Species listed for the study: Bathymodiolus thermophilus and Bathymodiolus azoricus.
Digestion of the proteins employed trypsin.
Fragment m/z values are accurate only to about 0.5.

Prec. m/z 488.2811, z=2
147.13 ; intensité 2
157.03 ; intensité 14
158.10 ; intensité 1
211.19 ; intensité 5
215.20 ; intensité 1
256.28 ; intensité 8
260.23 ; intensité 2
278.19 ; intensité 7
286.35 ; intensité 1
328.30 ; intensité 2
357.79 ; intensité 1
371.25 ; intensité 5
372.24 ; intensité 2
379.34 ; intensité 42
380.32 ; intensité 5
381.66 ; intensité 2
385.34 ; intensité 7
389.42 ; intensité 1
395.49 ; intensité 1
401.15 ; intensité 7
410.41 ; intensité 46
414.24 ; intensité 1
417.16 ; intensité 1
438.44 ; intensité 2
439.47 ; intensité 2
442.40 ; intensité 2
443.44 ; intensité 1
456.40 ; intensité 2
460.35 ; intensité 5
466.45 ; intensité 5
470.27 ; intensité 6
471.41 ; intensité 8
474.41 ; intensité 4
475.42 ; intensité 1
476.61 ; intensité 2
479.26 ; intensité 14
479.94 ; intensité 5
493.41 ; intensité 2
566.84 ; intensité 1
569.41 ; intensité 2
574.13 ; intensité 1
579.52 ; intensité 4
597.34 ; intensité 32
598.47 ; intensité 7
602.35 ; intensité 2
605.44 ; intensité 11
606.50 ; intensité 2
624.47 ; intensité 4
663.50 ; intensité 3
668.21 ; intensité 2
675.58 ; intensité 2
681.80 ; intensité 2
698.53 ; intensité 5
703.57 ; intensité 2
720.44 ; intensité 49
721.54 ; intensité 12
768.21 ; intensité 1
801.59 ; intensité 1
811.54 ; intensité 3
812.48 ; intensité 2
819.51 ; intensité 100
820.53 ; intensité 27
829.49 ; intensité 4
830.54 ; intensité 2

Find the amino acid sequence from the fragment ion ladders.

Neutral precursor mass: 974.548 Da, from m/z 488.2811 at charge 2+.

The y series goes from the C-terminus, and its starting value is water plus a proton (19.018):
y2 278.19: +259.17 = a gap, perhaps C + R, or K/Q + M
y3 379.34: +101.15 = T
y5 605.44: +226.10 = a gap, perhaps E + P, or L/I + L/I
y6 720.44: +115.00 = D
y7 819.51: +99.07 = V
Interval from the last y ion to the full peptide (MH+): 156.04 = a gap, perhaps R, or G + V

We read the b series from the N-terminus, starting from a proton (1.007):
b(n) 157.03: +156.02 = a gap, perhaps R, or G + V
b(n) 256.28: +99.25 = V
b(n) 371.25: +114.97 = D
b(n) 597.34: +226.09 = a gap, perhaps E + P, or L/I + L/I
b(n) 698.53: +101.19 = T
b(n) 829.49: +130.96 = M
The whole peptide (MH+ - H2O) lies 128.05 above the last b ion, matching K/Q

From these steps alone: [156.02 Da]VD[226.09 Da]TM(K/Q).

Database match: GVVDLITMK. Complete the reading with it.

156.02 Da is GV, whose residues add up to 156.090.
226.09 Da is LI, whose residues add up to 226.168.
Peptide mass: 974.547 Da (calculated).

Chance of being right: 99%
Ion assignments: 157.03 = b2, 256.28 = b3, 278.19 = y2, 371.25 = b4, 372.24 = b4 isotope, 379.34 = y3, 380.32 = y3 isotope, 410.41 = y7++, 456.40 = a5, 466.45 = b5-H2O, 474.41 = y4-H2O, 475.42 = y4-H2O isotope, 479.26 = parent-H2O++, 579.52 = b6-H2O, 597.34 = b6, 598.47 = b6 isotope, 605.44 = y5, 606.50 = y5 isotope, 698.53 = b7, 720.44 = y6, 721.54 = y6 isotope, 811.54 = b8-H2O, 812.48 = b8-H2O isotope, 819.51 = y7, 820.53 = y7 isotope, 829.49 = b8, 830.54 = b8 isotope